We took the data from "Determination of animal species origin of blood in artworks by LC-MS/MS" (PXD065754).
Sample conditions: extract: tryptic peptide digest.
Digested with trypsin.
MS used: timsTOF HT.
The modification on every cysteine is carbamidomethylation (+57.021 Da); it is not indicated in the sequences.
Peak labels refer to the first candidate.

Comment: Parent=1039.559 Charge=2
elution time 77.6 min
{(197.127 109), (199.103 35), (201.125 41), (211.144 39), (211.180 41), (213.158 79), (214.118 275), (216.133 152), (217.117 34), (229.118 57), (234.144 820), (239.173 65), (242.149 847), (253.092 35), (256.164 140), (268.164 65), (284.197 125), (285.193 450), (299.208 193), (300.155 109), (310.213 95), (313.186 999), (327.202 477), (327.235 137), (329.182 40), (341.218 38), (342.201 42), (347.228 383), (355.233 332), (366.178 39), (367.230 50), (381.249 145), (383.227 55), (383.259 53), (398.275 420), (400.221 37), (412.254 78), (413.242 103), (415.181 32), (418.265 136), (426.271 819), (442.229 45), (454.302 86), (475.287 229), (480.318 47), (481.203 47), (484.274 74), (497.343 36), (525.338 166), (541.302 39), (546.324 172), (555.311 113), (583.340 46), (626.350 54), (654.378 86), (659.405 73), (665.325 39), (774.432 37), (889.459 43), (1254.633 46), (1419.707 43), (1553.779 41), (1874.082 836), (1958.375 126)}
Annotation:
201.125 → int LS
213.158 → int LV
214.118 → int AAA
216.133 → y_2-H2O
217.117 → y_2-NH3
229.118 → int VE
234.144 → y_2
242.149 → b_3
253.092 → int N[Deamidated]H
256.164 → int AAL
284.197 → int ALV
285.193 → a_4
300.155 → int VEA
313.186 → b_4
327.202 → int AAAL
329.182 → int GALS
342.201 → int LVE
347.228 → y_3
355.233 → int AALV
366.178 → int N[Deamidated]HI
398.275 → a_5
415.181 → int EAVN[Deamidated]
418.265 → y_4
426.271 → b_5
475.287 → y_5
481.203 → int N[Deamidated]HID
497.343 → a_6
525.338 → b_6
546.324 → y_6
654.378 → b_7
659.405 → y_7
774.432 → y_8
889.459 → y_9
1254.633 → y_12
1419.707 → b_14
1553.779 → y_15
Best candidate: VAAALVEAVN[Deamidated]HIDDIAGALSK
How sure: confident
Intensity explained: 74%
Cleavages seen: 14 of 20
Order not shown by the fragments: V1-A3, A8-V9, N10-I12, S20-K21